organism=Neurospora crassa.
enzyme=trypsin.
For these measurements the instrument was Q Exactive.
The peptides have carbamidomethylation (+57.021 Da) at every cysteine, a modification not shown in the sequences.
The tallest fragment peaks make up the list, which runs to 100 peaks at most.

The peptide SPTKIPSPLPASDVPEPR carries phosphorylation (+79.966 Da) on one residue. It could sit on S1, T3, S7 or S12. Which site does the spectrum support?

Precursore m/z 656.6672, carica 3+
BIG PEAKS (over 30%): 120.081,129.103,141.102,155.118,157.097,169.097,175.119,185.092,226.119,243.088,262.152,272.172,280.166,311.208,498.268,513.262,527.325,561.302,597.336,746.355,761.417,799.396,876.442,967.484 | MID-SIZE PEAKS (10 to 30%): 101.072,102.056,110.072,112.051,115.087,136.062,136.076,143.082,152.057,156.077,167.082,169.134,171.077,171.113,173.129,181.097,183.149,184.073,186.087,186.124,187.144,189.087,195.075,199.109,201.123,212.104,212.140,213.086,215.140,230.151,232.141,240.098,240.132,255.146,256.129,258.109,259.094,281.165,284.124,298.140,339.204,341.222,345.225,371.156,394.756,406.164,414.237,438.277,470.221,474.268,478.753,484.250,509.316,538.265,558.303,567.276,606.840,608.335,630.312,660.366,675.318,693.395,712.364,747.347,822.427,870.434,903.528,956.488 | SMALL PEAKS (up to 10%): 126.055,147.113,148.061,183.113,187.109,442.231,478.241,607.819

The peptide is SPTKIPS[Phospho]PLPASDVPEPR, with the modification on S7. Modification at S7 explains b4 at 414.237 and b5 at 527.325; modification at T3 does not. Ion(s) y7 at 799.396, y8 at 870.434 and y9 at 967.484: match for S7, no match for S12. A fit to b2 at 185.092, b4 at 414.237 and b5 at 527.325 is obtained with S7 and not with S1.

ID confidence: 98%
Ions assigned: 102.056 -> immonium E, 157.097 -> a2, 167.082 -> b2-H2O, 175.119 -> y1, 185.092 -> b2, 199.109 -> b4-NH3 2+, 255.146 -> y2-NH3, 256.129 -> internal PAS, 272.172 -> y2, 371.156 -> internal PASD, 414.237 -> b4, 484.250 -> y9 2+, 498.268 -> y4, 527.325 -> b5, 567.276 -> internal PASDVP, 597.336 -> y5, 693.395 -> b7-H3PO4, 712.364 -> y6, 799.396 -> y7, 870.434 -> y8, 903.528 -> b9-H3PO4, 967.484 -> y9